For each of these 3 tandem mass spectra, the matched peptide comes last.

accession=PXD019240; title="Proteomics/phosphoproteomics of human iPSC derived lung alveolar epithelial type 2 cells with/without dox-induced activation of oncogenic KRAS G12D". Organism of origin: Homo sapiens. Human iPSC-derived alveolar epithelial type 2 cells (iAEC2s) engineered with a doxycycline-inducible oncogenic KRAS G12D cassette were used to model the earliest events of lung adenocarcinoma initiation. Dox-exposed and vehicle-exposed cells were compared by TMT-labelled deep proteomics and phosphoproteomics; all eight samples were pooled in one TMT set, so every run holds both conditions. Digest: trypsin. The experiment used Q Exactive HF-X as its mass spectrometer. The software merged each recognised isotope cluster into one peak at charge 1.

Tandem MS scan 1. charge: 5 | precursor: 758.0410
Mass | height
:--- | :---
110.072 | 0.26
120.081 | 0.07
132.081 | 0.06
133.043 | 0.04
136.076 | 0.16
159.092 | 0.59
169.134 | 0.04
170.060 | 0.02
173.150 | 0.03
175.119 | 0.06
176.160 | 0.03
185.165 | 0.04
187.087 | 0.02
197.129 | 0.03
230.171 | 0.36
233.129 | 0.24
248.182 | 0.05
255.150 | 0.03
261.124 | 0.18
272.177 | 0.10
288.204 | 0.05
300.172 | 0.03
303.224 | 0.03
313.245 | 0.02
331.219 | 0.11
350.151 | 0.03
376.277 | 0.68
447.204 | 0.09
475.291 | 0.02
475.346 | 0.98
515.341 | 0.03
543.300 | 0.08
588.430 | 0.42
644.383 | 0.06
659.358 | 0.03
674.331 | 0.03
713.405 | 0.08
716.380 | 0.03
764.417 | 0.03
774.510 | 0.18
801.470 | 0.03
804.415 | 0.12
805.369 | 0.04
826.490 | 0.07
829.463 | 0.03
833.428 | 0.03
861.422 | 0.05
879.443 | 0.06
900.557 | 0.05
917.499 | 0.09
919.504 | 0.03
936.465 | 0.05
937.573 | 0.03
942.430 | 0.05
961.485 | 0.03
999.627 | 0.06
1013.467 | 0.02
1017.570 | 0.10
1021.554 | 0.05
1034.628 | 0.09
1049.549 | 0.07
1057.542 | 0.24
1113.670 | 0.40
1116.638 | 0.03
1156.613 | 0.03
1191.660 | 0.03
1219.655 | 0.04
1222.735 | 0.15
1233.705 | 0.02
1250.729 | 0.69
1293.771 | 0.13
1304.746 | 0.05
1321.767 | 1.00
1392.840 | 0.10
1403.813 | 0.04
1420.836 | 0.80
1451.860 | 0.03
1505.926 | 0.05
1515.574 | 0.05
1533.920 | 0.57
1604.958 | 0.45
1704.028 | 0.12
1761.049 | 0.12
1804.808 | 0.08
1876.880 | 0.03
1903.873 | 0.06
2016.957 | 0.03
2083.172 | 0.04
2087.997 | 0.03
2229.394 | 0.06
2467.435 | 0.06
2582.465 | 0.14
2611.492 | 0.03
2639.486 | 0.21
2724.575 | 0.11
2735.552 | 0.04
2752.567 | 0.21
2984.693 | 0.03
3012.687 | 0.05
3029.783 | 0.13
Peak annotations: 110.072 -> immonium H, 136.076 -> immonium Y, 159.092 -> immonium W, 230.171 -> cleaved tag, 233.129 -> PY-CO internal, 261.124 -> PY internal, 272.177 -> WI-CO internal, 300.172 -> WI internal, 303.224 -> a1, 331.219 -> b1, 350.151 -> YW internal, 376.277 -> y1, 447.204 -> PYW internal, 475.346 -> y2, 543.300 -> b3, 588.430 -> y3, 659.358 -> GEK[TMT6plex]N[Deamidated] internal, 774.510 -> y4, 900.557 -> b4, 937.573 -> y5, 999.627 -> b5, 1034.628 -> y6, 1113.670 -> b6, 1222.735 -> a7, 1233.705 -> b7-NH3, 1250.729 -> b7, 1293.771 -> a8, 1304.746 -> b8-NH3, 1321.767 -> b8, 1392.840 -> a9, 1403.813 -> b9-NH3, 1420.836 -> b9, 1505.926 -> a10, 1533.920 -> b10, 1604.958 -> b11, 1704.028 -> b12, 1761.049 -> b13, 2083.172 -> y14, 2467.435 -> b17, 2582.465 -> b18, 2611.492 -> a19, 2639.486 -> b19, 2724.575 -> a20, 2735.552 -> b20-NH3, 2752.567 -> b20, 2984.693 -> a22, 3012.687 -> b22
Candidates, best first:
1. [TMT6plex]-TPDK[TMT6plex]VNHAVLAVGYGEK[TMT6plex]N[Deamidated]GIPYWIVK[TMT6plex] (0.90)
Elemental formula: C166[13C]16H285N37[15N]4O45; Calculated monoisotopic mass: 3785.1691 Da

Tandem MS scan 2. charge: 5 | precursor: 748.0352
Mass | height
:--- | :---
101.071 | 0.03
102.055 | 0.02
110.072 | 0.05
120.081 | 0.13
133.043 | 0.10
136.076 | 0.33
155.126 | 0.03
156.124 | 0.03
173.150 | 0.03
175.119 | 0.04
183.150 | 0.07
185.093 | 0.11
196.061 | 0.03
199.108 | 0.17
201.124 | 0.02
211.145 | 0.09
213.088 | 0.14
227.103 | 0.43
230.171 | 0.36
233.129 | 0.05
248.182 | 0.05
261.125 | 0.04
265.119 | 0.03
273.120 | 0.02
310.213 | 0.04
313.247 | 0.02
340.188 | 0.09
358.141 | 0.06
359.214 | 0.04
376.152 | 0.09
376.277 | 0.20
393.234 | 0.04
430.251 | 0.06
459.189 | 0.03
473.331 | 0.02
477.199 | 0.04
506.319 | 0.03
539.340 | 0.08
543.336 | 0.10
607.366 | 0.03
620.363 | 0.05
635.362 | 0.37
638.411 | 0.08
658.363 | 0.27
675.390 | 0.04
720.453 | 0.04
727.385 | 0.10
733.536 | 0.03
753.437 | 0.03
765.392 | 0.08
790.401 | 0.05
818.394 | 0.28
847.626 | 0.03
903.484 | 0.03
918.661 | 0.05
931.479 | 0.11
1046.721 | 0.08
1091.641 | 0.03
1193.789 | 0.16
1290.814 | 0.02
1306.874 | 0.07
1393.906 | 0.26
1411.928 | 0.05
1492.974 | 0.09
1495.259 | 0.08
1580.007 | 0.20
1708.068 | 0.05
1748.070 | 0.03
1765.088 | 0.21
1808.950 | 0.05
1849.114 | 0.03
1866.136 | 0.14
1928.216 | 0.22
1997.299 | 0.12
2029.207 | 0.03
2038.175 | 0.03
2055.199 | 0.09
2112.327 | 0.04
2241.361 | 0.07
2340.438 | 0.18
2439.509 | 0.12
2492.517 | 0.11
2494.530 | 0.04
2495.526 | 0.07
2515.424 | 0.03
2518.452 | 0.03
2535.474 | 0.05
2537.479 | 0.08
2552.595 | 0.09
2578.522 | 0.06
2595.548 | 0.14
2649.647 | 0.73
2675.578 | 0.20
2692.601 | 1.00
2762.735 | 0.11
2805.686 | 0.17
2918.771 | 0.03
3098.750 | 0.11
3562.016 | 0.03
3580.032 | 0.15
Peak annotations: 101.071 -> immonium Q, 102.055 -> immonium E, 133.043 -> immonium C(cam), 136.076 -> immonium Y, 230.171 -> cleaved tag, 359.214 -> b1, 376.277 -> y1, 430.251 -> b2, 539.340 -> y2, 543.336 -> b3, 638.411 -> y3, 658.363 -> b4, 753.437 -> y4, 790.401 -> a5, 818.394 -> b5, 903.484 -> a6, 931.479 -> b6, 1091.641 -> y7, 1808.950 -> b14, 1928.216 -> y12, 2241.361 -> y15, 2515.424 -> b18-NH3, 2578.522 -> y18-NH3, 2595.548 -> y18, 2675.578 -> y19-NH3, 2692.601 -> y19, 2805.686 -> y20, 2918.771 -> y21, 3098.750 -> b23
Candidates, best first:
1. [TMT6plex]-EALDC[Carbamidomethyl]ILPPTRPTDK[TMT6plex]PLRLPLQDVYK[TMT6plex] (0.99)
Elemental formula: C161[13C]12H286N39[15N]3O46S; Calculated monoisotopic mass: 3735.1366 Da; Peptide ends: one end was not made by the enzyme

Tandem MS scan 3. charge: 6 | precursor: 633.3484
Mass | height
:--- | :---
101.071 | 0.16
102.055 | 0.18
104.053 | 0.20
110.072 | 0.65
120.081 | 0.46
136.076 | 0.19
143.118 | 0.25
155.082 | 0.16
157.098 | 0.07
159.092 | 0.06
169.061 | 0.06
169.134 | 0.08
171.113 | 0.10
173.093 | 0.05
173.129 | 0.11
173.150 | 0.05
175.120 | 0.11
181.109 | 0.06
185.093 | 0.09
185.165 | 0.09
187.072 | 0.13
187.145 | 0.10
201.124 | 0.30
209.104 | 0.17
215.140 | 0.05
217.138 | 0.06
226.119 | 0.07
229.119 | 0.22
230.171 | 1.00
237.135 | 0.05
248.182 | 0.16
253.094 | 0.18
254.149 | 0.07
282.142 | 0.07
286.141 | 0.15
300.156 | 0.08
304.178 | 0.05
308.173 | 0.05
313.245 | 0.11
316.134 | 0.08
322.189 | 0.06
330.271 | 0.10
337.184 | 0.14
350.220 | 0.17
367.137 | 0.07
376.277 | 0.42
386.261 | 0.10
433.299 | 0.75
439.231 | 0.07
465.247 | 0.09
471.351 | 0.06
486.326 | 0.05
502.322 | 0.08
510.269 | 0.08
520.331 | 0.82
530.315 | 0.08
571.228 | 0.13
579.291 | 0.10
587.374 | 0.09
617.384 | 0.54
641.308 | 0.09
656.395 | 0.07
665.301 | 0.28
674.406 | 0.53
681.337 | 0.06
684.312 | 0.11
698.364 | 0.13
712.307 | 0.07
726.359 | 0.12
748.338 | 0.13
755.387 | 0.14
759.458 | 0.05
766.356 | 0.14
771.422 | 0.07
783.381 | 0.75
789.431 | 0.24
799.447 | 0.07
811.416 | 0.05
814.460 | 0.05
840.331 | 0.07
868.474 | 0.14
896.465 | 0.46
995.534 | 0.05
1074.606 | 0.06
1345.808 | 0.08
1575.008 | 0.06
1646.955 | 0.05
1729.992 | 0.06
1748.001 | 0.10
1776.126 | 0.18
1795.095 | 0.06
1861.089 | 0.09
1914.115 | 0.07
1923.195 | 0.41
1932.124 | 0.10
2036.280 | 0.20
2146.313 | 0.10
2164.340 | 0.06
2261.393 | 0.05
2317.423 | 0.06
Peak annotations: 101.071 -> immonium Q, 102.055 -> immonium E, 104.053 -> immonium M, 110.072 -> immonium H, 120.081 -> immonium F, 143.118 -> GI-CO internal, 155.082 -> GP internal, 157.098 -> PS-CO internal, 169.061 -> EG-H2O internal, 171.113 -> GI internal, 173.093 -> TA internal, 173.129 -> TV-CO internal, 181.109 -> HA-CO internal, 185.093 -> PS internal, 185.165 -> a2, 187.072 -> EG internal, 187.145 -> IT-CO internal, 201.124 -> TV internal, 209.104 -> HA internal, 215.140 -> IT internal, 229.119 -> VE internal, 230.171 -> cleaved tag, 237.135 -> VH internal, 253.094 -> HD internal, 286.141 -> VEG internal, 300.156 -> EGL internal, 308.173 -> VHA internal, 322.189 -> HAI internal, 350.220 -> b3, 367.137 -> HDN internal, 376.277 -> y1, 433.299 -> y2, 439.231 -> TTVH internal, 465.247 -> b4, 486.326 -> QK[TMT6plex] internal, 502.322 -> y3-H2O, 520.331 -> y3, 579.291 -> b5, 587.374 -> TQK[TMT6plex] internal, 617.384 -> y4, 656.395 -> y5-H2O, 674.406 -> y5, 698.364 -> a6, 726.359 -> b6, 755.387 -> a7, 766.356 -> b7-NH3, 771.422 -> y6-H2O, 783.381 -> b7, 789.431 -> y6, 868.474 -> a8, 896.465 -> b8, 995.534 -> b9, 1646.955 -> y12, 1729.992 -> y13-H2O, 1748.001 -> y13, 1861.089 -> y14, 1914.115 -> y15-H2O, 1932.124 -> y15
Candidates, best first:
1. VIHDNFGIVEGLMTTVHAITATQK[TMT6plex]TVDGPSGK[TMT6plex] (0.99)
Elemental formula: C162[13C]8H278N42[15N]2O51S; Calculated monoisotopic mass: 3794.0442 Da